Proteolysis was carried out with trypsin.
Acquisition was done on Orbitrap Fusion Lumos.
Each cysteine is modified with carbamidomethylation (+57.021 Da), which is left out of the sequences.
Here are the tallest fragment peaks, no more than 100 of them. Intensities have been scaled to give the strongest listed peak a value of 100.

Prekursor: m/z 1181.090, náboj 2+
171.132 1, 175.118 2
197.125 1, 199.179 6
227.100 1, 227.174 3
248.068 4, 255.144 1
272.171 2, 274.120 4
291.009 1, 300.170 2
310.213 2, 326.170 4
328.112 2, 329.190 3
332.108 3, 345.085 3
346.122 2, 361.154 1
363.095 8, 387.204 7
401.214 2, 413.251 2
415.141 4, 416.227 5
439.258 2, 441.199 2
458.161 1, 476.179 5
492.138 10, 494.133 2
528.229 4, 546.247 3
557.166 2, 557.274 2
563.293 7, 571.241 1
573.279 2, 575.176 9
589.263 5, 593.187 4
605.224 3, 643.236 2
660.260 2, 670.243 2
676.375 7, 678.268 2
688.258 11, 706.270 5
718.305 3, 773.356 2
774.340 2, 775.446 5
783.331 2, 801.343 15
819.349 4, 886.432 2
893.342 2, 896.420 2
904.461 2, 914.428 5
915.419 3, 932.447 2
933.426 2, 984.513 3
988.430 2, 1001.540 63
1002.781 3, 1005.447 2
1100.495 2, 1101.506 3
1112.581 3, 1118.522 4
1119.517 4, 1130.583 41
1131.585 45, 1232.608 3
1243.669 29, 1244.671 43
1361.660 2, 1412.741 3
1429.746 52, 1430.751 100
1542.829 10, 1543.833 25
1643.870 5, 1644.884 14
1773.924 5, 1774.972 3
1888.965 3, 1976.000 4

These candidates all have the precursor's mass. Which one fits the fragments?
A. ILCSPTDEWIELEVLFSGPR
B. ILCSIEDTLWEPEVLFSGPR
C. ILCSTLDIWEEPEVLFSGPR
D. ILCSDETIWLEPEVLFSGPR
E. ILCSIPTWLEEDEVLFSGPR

Best fit: D
Count the b and y ions that match: 9 for A, 13 for B, 11 for C, 20 for D and 9 for E.

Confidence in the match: 0.99
Peak annotations: 175.118: y1, 272.171: y2, 329.190: y3, 416.227: y4, 563.293: y5, 676.375: y6, 775.446: y7, 1001.540: y9, 1130.583: y10, 1243.669: y11, 1429.746: y12, 1542.829: y13, 1643.870: y14, 227.174: b2, 387.204: b3, 589.263: b5, 718.305: b6, 819.349: b7, 932.447: b8, 1118.522: b9, 255.144: y2-17, 984.513: y9-17, 1112.581: y10-18, 557.274: y10-17^2, 801.343: b7-18, 914.428: b8-18, 1100.495: b9-18, 199.179: a2, 248.068: int(CS), 274.120: int(LC), 300.170: int(IW), 326.170: int(PEV), 328.112: int(DET-18), 332.108: int(SDE), 345.085: int(CSD-18), 346.122: int(DET), 361.154: int(LCS), 363.095: int(CSD), 413.251: int(IWL), 476.179: int(LCSD), 492.138: int(CSDE), 1101.506: b9-18 M+1, 1119.517: b9 M+1, 1131.585: y10 M+1, 1244.671: y11 M+1